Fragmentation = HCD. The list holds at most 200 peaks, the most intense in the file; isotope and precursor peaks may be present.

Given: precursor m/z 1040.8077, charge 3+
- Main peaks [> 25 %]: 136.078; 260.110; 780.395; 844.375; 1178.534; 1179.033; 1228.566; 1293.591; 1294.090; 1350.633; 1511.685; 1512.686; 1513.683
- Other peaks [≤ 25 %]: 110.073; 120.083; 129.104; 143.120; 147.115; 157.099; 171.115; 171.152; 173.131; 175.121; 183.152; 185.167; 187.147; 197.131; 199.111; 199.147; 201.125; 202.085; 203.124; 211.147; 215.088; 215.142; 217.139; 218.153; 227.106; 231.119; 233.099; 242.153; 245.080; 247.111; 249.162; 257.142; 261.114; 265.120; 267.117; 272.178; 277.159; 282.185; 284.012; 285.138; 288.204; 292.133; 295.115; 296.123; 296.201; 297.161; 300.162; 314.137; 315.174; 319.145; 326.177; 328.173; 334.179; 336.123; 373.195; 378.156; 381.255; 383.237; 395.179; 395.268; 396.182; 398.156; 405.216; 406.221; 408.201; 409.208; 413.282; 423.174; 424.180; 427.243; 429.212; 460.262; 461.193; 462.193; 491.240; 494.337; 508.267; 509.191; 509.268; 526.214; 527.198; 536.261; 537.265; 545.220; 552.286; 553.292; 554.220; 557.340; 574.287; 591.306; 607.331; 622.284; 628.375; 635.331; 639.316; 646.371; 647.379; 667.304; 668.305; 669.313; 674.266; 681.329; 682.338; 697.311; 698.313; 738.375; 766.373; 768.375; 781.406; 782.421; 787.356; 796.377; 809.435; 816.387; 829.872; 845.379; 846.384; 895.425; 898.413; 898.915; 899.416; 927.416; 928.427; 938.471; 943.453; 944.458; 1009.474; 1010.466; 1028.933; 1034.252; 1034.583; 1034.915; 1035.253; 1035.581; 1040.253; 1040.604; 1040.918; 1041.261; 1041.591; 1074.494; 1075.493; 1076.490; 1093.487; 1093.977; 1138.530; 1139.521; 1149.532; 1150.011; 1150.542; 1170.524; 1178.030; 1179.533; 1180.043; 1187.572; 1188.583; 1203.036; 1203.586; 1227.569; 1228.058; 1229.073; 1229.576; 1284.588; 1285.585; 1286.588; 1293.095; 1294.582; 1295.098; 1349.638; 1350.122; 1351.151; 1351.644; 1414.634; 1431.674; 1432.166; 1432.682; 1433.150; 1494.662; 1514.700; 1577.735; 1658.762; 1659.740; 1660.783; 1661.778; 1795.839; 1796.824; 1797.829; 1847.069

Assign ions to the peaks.
- y12, 1511.685
- y12 iso1, 1512.686
- y19(2+) iso2, 1179.033
- imm(Y), 136.078
- y19(2+) iso1, 1178.534
- b3, 260.110
- y12 iso2, 1513.683
- y21(2+) iso1, 1293.591
- y21(2+) iso2, 1294.090
- y6, 780.395
- y1, 175.121
- y19(2+) iso3, 1179.533
- b4, 423.174
- y13, 1658.762
- y19(2+), 1178.030
- b5, 536.261
- y3, 405.216
- b6, 667.304
- y4, 552.286
- a4, 395.179
- a5, 508.267
- y20(2+), 1227.569
- y8, 1009.474
- internal YL, 277.159
- y21(2+) iso3, 1294.582
- y12 iso3, 1514.700
- y5, 681.329
- imm(H), 110.073
- y10, 1285.585
- imm(F), 120.083
- internal PE, 227.106
- y21(2+), 1293.095
- internal MYL, 408.201
- internal HF, 285.138
- internal VG-28, 129.104
- b6 iso1, 668.305
- internal MY, 295.115
- y14(2+), 898.413
- b14-18(2+), 796.377
- y10 iso1, 1286.588
- b7, 766.373
- internal PE-28, 199.111
- internal GIE, 300.162
- y12-17, 1494.662
- b5 iso1, 537.265
- a4 iso1, 396.182
- y22(2+), 1349.638
- internal YL-28, 249.162
- a5 iso1, 509.268
- internal EMEH, 527.198
- y5 iso1, 682.338
- b4 iso1, 424.180
- y4 iso1, 553.292
- y7, 895.425
- internal GI, 171.115
- internal MEH, 398.156
- y11, 1414.634
- y18(2+), 1149.532
- b3 iso1, 261.114
- y14(2+) iso1, 898.915
- y3 iso1, 406.221
- y14(2+) iso2, 899.416
- internal HF-28, 257.142
- internal MYL iso1, 409.208
- y21-17(2+), 1284.588
- internal MV, 231.119
- a7, 738.375
- internal GI-28, 143.120
- internal MV-28, 203.124
- internal VG, 157.099

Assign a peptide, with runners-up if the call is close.
GAMYLMVGIEMEHFPEFENDVEFTER [0.99]

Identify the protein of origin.
Tyrosine aminotransferase (TAT, P17735), residues 370 to 395.

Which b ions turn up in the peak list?
b3, b4, b5, b6 and b7.

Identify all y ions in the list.
y1, y3, y4, y5, y6, y7, y8, y10, y11, y12, y13, y14, y18, y19, y20, y21 and y22.

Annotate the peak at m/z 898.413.
Identity of m/z 898.413: y14(2+) - the last 14 residues (HFPEFENDVEFTER), charge 2+.